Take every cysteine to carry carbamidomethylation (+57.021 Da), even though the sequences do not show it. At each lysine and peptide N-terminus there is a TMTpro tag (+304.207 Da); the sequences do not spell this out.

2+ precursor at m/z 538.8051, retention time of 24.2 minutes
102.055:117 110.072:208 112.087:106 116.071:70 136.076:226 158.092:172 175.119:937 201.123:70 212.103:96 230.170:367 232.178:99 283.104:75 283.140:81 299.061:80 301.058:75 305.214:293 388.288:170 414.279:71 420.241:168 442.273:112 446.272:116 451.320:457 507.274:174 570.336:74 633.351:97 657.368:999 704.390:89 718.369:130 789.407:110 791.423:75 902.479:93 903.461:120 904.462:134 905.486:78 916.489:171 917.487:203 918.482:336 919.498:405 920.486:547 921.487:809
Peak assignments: {"175.119": "y1 +R", "570.336": "y5", "657.368": "y6 +S", "420.241": "b1 +D", "507.274": "b2 +S", "718.369": "b4 +PN", "789.407": "b5 +A", "158.092": "y1-NH3", "283.140": "internal-PNA", "112.087": "imm R-NH3", "305.214": "intact tag"}
ID: DSPNALR 98%
Modifications: only the fixed ones | Formula: C39[13C]7H78N12[15N]2O15 | Calculated mass: 1075.5947 Da | Error: +0.9 ppm | Intensity explained: 37% | Neutral mass: 1075.596 Da | Order taken from the database: P3-N4

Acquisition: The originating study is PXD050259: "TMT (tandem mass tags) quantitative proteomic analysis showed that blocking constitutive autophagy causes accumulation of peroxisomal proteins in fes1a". Sampled organism(s): Arabidopsis thaliana. Recorded for this sample: material: seedlings; medium: MS solid medium. Proteolytic enzyme: trypsin. The measurements used Q Exactive HF as the mass spectrometer and HCD for fragmentation.